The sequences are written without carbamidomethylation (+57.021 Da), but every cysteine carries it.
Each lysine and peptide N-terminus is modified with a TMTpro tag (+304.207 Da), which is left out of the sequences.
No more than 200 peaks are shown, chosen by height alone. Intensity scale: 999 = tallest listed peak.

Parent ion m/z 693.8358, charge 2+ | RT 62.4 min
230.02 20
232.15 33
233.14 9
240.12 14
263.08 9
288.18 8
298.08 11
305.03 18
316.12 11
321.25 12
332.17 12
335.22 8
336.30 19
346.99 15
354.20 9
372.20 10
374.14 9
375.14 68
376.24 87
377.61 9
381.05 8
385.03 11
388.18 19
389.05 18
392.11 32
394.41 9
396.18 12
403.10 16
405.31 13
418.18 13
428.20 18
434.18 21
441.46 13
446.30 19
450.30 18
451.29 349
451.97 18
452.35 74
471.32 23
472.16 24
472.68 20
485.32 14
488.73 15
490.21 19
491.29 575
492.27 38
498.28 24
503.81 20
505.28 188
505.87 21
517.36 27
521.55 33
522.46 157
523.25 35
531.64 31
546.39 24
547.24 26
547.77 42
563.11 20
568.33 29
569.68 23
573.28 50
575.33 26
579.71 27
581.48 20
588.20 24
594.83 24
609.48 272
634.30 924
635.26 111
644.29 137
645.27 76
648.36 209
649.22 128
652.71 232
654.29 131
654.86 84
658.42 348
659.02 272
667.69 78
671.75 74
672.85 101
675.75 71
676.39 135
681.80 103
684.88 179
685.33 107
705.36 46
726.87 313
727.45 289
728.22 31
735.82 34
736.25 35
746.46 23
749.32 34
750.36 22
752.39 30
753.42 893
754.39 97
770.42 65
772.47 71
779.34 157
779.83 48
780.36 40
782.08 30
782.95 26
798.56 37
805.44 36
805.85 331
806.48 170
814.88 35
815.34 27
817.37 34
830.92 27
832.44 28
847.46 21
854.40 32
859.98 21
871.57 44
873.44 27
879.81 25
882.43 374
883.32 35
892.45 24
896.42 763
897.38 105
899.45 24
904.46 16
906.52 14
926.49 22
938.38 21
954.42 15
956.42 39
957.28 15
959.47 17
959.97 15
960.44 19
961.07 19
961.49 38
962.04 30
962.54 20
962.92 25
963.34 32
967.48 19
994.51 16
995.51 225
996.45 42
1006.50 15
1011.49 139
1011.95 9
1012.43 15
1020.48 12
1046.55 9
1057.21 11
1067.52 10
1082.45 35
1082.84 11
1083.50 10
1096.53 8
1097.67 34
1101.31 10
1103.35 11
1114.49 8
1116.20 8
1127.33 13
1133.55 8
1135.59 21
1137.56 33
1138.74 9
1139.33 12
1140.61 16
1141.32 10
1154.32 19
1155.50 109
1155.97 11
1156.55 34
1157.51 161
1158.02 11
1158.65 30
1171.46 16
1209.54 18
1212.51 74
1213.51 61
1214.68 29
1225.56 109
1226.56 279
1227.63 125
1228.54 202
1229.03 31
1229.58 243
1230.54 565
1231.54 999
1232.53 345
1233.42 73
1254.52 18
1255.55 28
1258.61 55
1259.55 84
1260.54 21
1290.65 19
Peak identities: y(2) 232.15 | b(1) 376.24 | y(3) 392.11 | b(2) 491.29 | b(2) iso1 492.27 | y(4) 505.28 | y(5) 634.30 | y(5) iso1 635.26 | parent-H2O^2 684.88 | y(6) 749.32 | b(4) 753.42 | b(4) iso1 754.39 | b(5) 882.43 | b(5) iso1 883.32 | y(7) 896.42 | y(7) iso1 897.38 | b(6) 995.51 | b(6) iso1 996.45 | y(8) 1011.49 | b(7)-H2O 1137.56 | b(7)-H2O iso1 1138.74 | b(7) 1155.50 | b(8) 1212.51 | b(8) iso1 1213.51
Top hit: ADFDELCGR
Confidence in the match: 99%
Mods: only the fixed ones; Monoisotopic mass: 1385.6570 Da; Share of listed intensity explained: 33%; Bond coverage: 8 of 8; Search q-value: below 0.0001; Precursor neutral mass: 1385.657 Da

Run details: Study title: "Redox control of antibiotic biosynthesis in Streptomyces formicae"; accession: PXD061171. Organism of origin: Streptomyces formicae. Recorded for this sample: material: whole-cell biomass; medium: SFM agar; time: 5 days growth. The digest was prepared with trypsin. The peptide ions were fragmented by CID; the mass spectrometer was Orbitrap Eclipse. Expect fragment mass errors of up to 0.5 m/z.